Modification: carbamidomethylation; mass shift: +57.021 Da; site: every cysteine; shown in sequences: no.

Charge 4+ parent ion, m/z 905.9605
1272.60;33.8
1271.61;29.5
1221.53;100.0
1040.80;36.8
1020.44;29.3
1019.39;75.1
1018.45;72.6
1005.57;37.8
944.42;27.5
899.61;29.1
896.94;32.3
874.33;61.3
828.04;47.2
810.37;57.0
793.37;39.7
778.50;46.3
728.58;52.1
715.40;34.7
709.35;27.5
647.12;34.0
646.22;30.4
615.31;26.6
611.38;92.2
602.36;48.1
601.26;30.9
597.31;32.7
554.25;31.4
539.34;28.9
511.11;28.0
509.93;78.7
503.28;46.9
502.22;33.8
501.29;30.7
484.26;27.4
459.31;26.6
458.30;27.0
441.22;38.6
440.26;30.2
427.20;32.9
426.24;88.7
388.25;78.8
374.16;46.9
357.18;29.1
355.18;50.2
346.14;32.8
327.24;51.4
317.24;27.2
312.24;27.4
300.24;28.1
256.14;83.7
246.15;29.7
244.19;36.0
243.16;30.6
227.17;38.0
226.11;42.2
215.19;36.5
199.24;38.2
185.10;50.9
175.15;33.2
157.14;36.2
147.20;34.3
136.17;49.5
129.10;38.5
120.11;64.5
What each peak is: 147.20 y1 +K, 709.35 y6, 810.37 y7 +T, 1221.53 y11, 896.94 y18^2, 502.22 b5, 615.31 b6 +I, 1019.39 b10, 129.10 y1-18, 484.26 b5-18, 944.42 b9-18 or y19-18^2, 120.11 immonium F, 1020.44 b10+i
Possible sequences: {"ASQNTIEAFGPLLPEFLGGSADLAPSNLTLW(diox)SGSK": "35%"}

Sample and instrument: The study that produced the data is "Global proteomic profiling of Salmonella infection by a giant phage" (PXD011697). Sample from Salmonella phage SPN3US. Sample conditions: material: cells; medium: M9CA medium with glucose. Proteins were digested with trypsin. Instrument used: Orbitrap Fusion Lumos. MS2 resolution: low (0.5 m/z tolerance).